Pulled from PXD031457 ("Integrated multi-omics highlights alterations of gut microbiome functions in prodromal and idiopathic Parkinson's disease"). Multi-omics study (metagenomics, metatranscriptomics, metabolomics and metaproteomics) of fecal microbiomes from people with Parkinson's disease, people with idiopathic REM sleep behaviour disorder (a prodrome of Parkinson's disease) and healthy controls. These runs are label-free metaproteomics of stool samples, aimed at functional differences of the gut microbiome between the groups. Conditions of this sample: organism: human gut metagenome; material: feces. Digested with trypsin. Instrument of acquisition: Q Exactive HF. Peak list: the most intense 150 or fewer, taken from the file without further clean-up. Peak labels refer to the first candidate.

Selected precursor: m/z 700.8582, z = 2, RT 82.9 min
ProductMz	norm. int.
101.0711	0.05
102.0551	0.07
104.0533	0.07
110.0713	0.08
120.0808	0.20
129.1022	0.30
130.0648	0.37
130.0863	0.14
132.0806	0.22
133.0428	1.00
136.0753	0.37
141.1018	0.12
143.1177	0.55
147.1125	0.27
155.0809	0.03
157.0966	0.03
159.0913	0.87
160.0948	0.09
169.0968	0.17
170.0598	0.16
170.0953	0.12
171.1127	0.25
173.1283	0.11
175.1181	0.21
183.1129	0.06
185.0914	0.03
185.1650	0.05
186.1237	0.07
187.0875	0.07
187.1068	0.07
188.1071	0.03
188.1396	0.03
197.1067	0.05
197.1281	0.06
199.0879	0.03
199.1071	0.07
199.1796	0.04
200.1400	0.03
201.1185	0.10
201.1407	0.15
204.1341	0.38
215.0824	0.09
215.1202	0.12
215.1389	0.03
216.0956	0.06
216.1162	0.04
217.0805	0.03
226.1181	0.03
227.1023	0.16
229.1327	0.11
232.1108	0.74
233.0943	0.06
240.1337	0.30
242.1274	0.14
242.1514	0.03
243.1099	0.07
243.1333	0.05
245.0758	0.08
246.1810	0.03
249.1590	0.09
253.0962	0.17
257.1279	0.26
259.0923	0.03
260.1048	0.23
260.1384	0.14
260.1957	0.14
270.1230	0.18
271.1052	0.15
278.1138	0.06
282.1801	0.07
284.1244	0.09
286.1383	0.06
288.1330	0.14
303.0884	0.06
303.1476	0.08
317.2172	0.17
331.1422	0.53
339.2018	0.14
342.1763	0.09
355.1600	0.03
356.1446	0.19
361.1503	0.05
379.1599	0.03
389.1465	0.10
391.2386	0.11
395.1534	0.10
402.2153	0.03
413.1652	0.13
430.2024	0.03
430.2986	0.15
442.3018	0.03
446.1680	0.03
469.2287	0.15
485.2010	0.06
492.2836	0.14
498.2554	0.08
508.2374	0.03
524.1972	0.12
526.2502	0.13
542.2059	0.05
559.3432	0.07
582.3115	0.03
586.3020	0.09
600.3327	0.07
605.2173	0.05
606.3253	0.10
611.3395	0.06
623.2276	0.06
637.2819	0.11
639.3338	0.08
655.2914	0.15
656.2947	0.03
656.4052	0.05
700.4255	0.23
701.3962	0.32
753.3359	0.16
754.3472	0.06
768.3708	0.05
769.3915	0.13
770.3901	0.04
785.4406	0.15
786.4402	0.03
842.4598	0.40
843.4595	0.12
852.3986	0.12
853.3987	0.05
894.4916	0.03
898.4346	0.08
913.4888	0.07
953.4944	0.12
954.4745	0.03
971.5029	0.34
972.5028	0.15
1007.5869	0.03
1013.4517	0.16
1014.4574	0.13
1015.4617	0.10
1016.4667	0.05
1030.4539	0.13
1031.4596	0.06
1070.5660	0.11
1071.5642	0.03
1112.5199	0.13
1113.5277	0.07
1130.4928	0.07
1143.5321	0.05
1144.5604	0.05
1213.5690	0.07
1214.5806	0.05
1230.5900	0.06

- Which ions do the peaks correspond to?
  147.11 -> y_1 | 204.13 -> y_2 | 317.22 -> y_3 | 430.30 -> y_4 | 559.34 -> y_5 | 785.44 -> y_7 | 842.46 -> y_8 | 971.50 -> y_9 | 1070.57 -> y_10 | 1230.59 -> y_11 | 171.11 -> b_2 | 331.14 -> b_3 | 129.10 -> y_1-18 | 130.09 -> y_1-17 | 186.12 -> y_2-18 | 187.11 -> y_2-17 | 953.49 -> y_9-18 | 954.47 -> y_9-17 | 1213.57 -> y_11-17 | 143.12 -> a_2 | 303.15 -> a_3 | 284.12 -> internal EGP | 286.14 -> internal VEG | 356.14 -> internal PEE | 389.15 -> internal C(cam)VE | 413.17 -> internal EGPE | 446.17 -> internal C(cam)VEG | 469.23 -> internal PEEL | 582.31 -> internal PEELI | 639.33 -> internal PEELIG | 102.06 -> Imm-E | 133.04 -> Imm-C(cam) | 786.44 -> y_7 iso1 | 843.46 -> y_8 iso1 | 972.50 -> y_9 iso1 | 1071.56 -> y_10 iso1 | 1214.58 -> y_11-17 iso1

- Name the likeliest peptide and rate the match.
  GIC(cam)VEGPEELIGK (0.99)

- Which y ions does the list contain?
  y1, y2, y3, y4, y5, y7, y8, y9, y10 and y11.

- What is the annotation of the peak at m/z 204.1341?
  Assignment for m/z 204.1341: y_2, i.e. the last 2 residues (GK), charge 1+.

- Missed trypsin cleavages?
  Missed sites: 0.

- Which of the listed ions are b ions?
  b2 and b3.